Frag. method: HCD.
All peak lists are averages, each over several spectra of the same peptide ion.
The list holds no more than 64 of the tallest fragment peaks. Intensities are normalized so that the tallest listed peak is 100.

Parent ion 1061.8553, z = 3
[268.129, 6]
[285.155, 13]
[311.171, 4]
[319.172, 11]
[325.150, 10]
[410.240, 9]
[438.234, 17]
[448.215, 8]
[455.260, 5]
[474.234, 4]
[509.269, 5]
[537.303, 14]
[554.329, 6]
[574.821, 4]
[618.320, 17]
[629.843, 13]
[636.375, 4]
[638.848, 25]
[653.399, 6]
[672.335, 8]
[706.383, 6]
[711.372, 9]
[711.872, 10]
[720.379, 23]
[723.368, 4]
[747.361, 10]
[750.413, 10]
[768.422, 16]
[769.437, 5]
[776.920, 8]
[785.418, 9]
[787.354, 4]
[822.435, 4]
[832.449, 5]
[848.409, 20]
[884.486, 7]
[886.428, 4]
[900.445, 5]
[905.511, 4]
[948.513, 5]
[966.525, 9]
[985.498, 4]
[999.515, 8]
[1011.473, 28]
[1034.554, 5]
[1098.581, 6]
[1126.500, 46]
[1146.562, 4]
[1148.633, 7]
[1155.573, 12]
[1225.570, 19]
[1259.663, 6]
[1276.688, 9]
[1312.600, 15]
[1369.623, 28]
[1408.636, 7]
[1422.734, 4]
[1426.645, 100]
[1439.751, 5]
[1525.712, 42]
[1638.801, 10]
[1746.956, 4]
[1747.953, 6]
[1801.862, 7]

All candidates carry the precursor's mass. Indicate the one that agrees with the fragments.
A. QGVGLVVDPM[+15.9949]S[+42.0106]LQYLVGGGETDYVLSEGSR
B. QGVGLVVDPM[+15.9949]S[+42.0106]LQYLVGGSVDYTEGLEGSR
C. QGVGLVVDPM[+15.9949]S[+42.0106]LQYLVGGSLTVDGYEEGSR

B, which is QGVGLVVDPM[+15.9949]S[+42.0106]LQYLVGGSVDYTEGLEGSR. Matched fragment ions of the b and y series: 15 for A, 19 for B and 15 for C.

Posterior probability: 0.99
Annotated peaks:
319.172 → y3
448.215 → y4
618.320 → y6
747.361 → y7
848.409 → y8
1011.473 → y9
1126.500 → y10
1225.570 → y11
1312.600 → y12
1369.623 → y13
1426.645 → y14
1525.712 → y15
1638.801 → y16
1801.862 → y17
285.155 → b3
455.260 → b5
554.329 → b6
653.399 → b7
768.422 → b8
1408.636 → y14-H2O
268.129 → b3-NH3
325.150 → b4-NH3
438.234 → b5-NH3
537.303 → b6-NH3
636.375 → b7-NH3
750.413 → b8-H2O
948.513 → b10-CH4SO
769.437 → b8 M+1